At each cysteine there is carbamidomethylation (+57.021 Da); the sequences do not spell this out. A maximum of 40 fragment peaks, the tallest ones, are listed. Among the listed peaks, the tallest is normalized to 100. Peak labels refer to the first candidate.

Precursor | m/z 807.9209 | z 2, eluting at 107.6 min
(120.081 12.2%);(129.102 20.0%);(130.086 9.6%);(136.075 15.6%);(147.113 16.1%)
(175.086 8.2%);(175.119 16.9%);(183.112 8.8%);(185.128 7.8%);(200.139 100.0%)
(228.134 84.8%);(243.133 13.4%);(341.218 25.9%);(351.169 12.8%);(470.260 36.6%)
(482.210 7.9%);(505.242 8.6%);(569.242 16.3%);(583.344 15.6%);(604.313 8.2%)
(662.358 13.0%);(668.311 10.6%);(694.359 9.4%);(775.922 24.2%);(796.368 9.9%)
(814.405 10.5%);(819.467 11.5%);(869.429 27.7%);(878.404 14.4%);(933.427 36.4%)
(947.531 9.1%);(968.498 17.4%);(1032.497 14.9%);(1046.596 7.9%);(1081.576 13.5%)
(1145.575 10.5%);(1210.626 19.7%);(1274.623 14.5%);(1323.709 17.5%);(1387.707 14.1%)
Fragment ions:
200.14 a2
228.13 b2
470.26 b4
933.43 y8
869.43 y8-CH4SO
341.22 b3
775.92 precursor-CH4SO²⁺
129.10 y1-H2O
1210.63 y11-CH4SO
1323.71 y12-CH4SO
968.50 y9-CH4SO
569.24 y5
147.11 y1
583.34 b5
1032.50 y9
1274.62 y11
1387.71 y12
1081.58 y10-CH4SO
243.13 internal IE
662.36 y12-CH4SO²⁺
351.17 y3
819.47 b7
668.31 y6
1145.58 y10
796.37 y7
130.09 y1-NH3
694.36 y12²⁺
947.53 b8
505.24 y5-CH4SO
604.31 y6-CH4SO
482.21 y4
1046.60 b9
Peptide call: NIIELVHQVSMGM[Oxidation]K (confidence 0.90) or NIIELVHQVSM[Oxidation]GMK (confidence 0.05)
The fragments leave the site open.
Modifications: oxidation on M13
Calculated monoisotopic mass: 1613.8269 Da
Mass error: +0.2 ppm
Bond coverage: 11 of 13
From protein: Tyrosine-protein kinase SYK (SYK, P43405)
Position in protein: 470-483
Organism: Homo sapiens
Residues whose order the peaks leave open: N1-I2, G12-M13

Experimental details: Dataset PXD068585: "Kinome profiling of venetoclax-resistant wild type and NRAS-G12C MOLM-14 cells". organism=Homo sapiens. Experimental condition: strain: MOLM-14; material: cells; genotype: NRAS G12C; extract: multiplexed kinase inhibitor bead enrichment. Proteolysis was carried out with trypsin. The mass spectrometer used was Q Exactive HF, with HCD as the fragmentation method.